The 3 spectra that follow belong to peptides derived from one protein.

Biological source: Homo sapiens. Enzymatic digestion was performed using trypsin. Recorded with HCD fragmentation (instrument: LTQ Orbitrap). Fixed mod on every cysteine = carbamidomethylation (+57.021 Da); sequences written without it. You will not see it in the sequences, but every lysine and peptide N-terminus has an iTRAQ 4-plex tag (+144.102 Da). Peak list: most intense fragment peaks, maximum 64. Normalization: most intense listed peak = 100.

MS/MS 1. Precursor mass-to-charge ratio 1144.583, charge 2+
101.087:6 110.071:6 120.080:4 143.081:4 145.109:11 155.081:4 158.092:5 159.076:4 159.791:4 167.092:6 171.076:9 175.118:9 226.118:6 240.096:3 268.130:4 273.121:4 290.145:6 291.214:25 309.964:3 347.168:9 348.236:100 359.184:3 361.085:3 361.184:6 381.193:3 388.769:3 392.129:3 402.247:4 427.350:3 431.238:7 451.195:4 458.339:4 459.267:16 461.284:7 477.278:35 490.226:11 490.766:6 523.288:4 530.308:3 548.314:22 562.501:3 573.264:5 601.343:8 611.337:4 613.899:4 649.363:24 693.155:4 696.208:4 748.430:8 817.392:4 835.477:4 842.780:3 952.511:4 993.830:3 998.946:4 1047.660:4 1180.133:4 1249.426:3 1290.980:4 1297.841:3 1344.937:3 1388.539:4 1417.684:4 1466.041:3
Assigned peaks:
291.21: y(1) +K
348.24: y(2) +G
477.28: y(3) +E
548.31: y(4) +A
649.36: y(5) +T
748.43: y(6) +V
361.18: b(2) +SE
490.23: b(3) +E
459.27: y(3)-H2O
530.31: y(4)-H2O
573.26: b(4)-H2O
402.25: int(KE)
120.08: imm F
145.11: cleaved tag
Possible identities:
1. SEETKENEGFTVTAEGK, 99%

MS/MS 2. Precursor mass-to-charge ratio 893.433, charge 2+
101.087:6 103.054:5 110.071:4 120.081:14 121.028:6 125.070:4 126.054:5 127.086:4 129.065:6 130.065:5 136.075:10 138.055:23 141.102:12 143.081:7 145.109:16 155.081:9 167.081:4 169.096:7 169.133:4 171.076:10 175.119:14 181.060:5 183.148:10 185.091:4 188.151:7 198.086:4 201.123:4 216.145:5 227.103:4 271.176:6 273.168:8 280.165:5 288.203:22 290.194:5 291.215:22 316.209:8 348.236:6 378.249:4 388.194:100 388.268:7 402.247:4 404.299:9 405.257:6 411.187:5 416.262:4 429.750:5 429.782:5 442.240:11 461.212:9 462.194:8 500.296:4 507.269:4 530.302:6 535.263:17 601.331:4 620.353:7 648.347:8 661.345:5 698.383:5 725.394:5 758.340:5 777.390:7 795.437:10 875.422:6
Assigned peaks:
175.12: y(1) +R
416.26: y(3) +LQ
530.30: y(4) +N
661.35: y(5) +M
216.15: b(1) +A
273.17: b(2) +G
388.19: b(3) +D
535.26: b(4) +F
648.35: b(5) +L
777.39: b(6) +E
461.21: y(7)-NH3(2+)
188.15: a(1)
507.27: a(4)
620.35: a(5)
120.08: imm F
136.08: imm Y
145.11: cleaved tag
Possible identities:
1. AGDFLEANYMNLQR, 90%

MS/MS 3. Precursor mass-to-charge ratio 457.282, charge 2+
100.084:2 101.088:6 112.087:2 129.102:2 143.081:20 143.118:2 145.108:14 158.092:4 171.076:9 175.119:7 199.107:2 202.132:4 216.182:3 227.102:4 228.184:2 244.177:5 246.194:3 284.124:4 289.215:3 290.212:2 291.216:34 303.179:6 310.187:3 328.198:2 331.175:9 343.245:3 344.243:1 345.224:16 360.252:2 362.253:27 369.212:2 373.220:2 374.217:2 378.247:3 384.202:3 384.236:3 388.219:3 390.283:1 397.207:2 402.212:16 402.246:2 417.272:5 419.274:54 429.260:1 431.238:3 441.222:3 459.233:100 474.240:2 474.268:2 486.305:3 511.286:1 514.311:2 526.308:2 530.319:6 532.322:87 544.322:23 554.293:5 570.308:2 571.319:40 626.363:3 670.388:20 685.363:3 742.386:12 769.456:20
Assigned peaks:
175.12: y(1) +R
345.22: y(3) +GI
474.27: y(4) +E
571.32: y(5) +P
670.39: y(6) +V
244.18: b(1) +V
343.25: b(2) +V
626.36: b(5) +PEG
158.09: y(1)-NH3
328.20: y(3)-NH3
554.29: y(5)-NH3
216.18: a(1)
112.09: imm R-NH3
145.11: cleaved tag
Possible identities:
1. VVPEGIR, 99%

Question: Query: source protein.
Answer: Complement C3 (C3, P01024).